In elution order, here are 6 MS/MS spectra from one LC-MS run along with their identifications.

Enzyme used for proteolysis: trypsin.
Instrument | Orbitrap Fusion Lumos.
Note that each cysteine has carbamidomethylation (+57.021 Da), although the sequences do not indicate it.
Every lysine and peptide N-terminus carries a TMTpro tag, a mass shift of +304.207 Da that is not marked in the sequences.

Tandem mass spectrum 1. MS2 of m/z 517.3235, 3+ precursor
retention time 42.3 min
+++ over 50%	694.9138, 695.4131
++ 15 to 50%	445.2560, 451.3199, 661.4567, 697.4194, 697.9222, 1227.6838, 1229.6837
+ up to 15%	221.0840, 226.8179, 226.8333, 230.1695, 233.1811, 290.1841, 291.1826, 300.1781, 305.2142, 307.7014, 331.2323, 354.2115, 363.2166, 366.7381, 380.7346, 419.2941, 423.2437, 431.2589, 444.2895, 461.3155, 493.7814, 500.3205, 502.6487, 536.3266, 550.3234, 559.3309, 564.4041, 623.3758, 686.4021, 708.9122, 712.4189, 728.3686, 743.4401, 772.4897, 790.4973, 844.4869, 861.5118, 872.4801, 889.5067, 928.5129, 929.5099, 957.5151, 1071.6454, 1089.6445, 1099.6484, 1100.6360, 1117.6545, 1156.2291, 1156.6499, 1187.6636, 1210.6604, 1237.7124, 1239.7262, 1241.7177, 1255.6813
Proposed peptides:
1) RPTTEPLK (0.99)
Formula: C57[13C]14H122N14[15N]4O19 | Cleavages seen: 5 of 7
Peaks accounted for: 451.3199 = y1, 564.4041 = y2, 661.4567 = y3, 331.2323 = y3²⁺, 790.4973 = y4, 1089.6445 = y7, 461.3155 = b1, 380.7346 = b4²⁺, 889.5067 = b5, 445.2560 = b5²⁺, 493.7814 = b6²⁺, 1099.6484 = b7, 550.3234 = b7²⁺, 772.4897 = y4-H2O, 1071.6454 = y7-H2O, 536.3266 = y7-H2O²⁺, 743.4401 = b4-NH3, 872.4801 = b5-NH3, 861.5118 = a5, 305.2142 = whole tag

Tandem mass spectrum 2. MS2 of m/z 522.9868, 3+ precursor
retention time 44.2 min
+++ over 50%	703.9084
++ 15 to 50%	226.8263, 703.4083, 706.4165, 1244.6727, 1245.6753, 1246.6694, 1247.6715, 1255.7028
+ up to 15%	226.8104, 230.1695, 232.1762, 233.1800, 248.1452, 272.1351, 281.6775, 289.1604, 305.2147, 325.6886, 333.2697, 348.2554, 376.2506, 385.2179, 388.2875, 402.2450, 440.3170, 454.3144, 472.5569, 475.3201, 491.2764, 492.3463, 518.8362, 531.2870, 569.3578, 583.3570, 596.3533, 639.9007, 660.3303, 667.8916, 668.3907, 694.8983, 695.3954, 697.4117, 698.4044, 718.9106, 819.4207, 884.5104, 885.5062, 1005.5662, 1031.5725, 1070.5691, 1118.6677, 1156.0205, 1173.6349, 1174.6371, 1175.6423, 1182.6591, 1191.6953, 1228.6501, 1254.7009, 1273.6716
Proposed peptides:
1) AVKEELNR (0.99)
Formula: C56[13C]14H121N15[15N]4O20 | Cleavages seen: 6 of 7
Peaks accounted for: 289.1604 = y2, 402.2450 = y3, 531.2870 = y4, 660.3303 = y5, 1191.6953 = y7, 596.3533 = y7²⁺, 376.2506 = b1, 475.3201 = b2, 454.3144 = b3²⁺, 518.8362 = b4²⁺, 583.3570 = b5²⁺, 639.9007 = b6²⁺, 272.1351 = y2-NH3, 385.2179 = y3-NH3, 348.2554 = a1, 305.2147 = whole tag

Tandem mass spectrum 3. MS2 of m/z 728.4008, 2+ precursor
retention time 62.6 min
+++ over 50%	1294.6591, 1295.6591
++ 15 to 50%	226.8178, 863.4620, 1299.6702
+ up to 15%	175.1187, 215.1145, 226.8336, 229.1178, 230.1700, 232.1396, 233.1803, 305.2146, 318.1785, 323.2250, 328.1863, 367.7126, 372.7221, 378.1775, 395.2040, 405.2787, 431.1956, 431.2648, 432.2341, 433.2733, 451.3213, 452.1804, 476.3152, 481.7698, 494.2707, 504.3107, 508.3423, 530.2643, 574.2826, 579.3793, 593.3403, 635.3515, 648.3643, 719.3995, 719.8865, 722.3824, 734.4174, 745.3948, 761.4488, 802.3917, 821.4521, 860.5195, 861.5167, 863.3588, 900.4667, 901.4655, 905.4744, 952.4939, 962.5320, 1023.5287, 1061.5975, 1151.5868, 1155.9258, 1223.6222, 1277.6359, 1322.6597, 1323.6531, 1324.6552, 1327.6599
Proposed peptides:
1) QAMVEVVYGR (0.99)
Formula: C58[13C]7H107N15[15N]2O18S | Cleavages seen: 9 of 9
Peaks accounted for: 175.1187 = y1, 232.1396 = y2, 395.2040 = y3, 494.2707 = y4, 593.3403 = y5, 722.3824 = y6, 821.4521 = y7, 952.4939 = y8, 1023.5287 = y9, 433.2733 = b1, 504.3107 = b2, 635.3515 = b3, 734.4174 = b4, 863.4620 = b5, 962.5320 = b6, 1061.5975 = b7, 215.1145 = y2-NH3, 378.1775 = y3-NH3, 405.2787 = a1, 476.3152 = a2, 719.3995 = prec-H2O²⁺, 719.8865 = prec-NH3²⁺, 328.1863 = internal-VEV, 431.1956 = internal-AMVE, 305.2146 = whole tag
Apparently also in the isolation window: NQTIVINTDQGIAGK [z=3] - 451.3213 = y1, 508.3423 = y2, 579.3793 = y3, 648.3643 = b3, 761.4488 = b4, 860.5195 = b5

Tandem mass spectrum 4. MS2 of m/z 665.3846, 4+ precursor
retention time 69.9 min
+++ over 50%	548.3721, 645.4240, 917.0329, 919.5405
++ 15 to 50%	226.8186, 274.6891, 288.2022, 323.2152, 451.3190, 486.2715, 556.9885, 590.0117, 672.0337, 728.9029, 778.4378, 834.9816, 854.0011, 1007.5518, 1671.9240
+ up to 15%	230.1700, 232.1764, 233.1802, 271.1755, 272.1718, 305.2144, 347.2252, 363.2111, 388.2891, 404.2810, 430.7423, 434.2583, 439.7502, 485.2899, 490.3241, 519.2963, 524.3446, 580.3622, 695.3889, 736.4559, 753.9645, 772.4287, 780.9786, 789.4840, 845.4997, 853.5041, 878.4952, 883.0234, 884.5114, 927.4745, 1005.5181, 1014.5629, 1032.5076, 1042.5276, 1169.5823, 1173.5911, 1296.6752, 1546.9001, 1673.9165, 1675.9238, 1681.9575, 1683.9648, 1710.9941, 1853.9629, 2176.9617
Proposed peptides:
1) DRGEKFDVIVMDPPK (0.98)
Formula: C101[13C]21H199N23[15N]6O33S | Cleavages seen: 7 of 14
Peaks accounted for: 451.3190 = y1, 548.3721 = y2, 274.6891 = y2²⁺, 645.4240 = y3, 323.2152 = y3²⁺, 728.9029 = b7²⁺, 486.2715 = b7³⁺, 778.4378 = b8²⁺, 519.2963 = b8³⁺, 834.9816 = b9²⁺, 556.9885 = b9³⁺, 884.5114 = b10²⁺, 590.0117 = b10³⁺, 1007.5518 = b12²⁺, 672.0337 = b12³⁺, 305.2144 = whole tag

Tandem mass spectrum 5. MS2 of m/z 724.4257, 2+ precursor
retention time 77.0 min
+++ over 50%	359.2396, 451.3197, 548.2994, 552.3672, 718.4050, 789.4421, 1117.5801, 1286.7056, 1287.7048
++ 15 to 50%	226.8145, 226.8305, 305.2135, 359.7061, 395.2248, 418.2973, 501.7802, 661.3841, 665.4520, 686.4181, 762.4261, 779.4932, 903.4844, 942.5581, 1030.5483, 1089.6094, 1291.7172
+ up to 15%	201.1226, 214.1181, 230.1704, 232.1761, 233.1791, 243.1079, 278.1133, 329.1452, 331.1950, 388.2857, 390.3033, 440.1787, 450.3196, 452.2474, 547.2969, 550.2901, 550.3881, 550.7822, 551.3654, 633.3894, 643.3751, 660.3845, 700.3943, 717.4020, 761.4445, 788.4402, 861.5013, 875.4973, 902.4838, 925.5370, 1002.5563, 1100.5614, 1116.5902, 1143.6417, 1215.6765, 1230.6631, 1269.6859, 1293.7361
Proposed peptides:
1) LTQDVLDIAR (0.90)
Formula: C57[13C]7H111N15[15N]2O20 | Cleavages seen: 4 of 9
Peaks accounted for: 359.2396 = y3, 686.4181 = y6, 1030.5483 = y9, 418.2973 = b1, 762.4261 = b4, 861.5013 = b5, 1089.6094 = b7, 390.3033 = a1, 305.2135 = whole tag
Apparently also in the isolation window: GGELGANVDIYNLTK [z=3] - 451.3197 = y1, 548.2994 = b3, 552.3672 = y2, 661.3841 = b4, 665.4520 = y3, 718.4050 = b5, 779.4932 = y4, 789.4421 = b6, 903.4844 = b7, 942.5581 = y5, 1002.5563 = b8, 1117.5801 = b9, 1230.6631 = b10

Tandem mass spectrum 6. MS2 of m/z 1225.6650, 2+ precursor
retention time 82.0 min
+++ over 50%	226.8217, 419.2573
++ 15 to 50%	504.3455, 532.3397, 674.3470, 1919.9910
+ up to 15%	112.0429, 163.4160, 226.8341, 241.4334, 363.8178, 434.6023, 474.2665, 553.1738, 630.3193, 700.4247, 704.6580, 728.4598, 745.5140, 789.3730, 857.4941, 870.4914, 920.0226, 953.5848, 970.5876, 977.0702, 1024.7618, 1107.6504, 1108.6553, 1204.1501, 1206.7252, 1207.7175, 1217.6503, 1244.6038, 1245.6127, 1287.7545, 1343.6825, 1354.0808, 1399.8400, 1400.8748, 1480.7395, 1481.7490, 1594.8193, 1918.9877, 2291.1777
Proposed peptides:
1) NIPVELHVLLNDDAETPTR (0.99)
Formula: C101[13C]7H177N27[15N]2O35 | Cleavages seen: 9 of 18
Peaks accounted for: 474.2665 = y4, 674.3470 = y6, 789.3730 = y7, 1244.6038 = y11, 1343.6825 = y12, 1480.7395 = y13, 1918.9877 = y17, 419.2573 = b1, 532.3397 = b2, 728.4598 = b4, 970.5876 = b6, 1107.6504 = b7, 1206.7252 = b8, 504.3455 = a2, 1108.6553 = b7 13C, 1245.6127 = y11 13C, 1481.7490 = y13 13C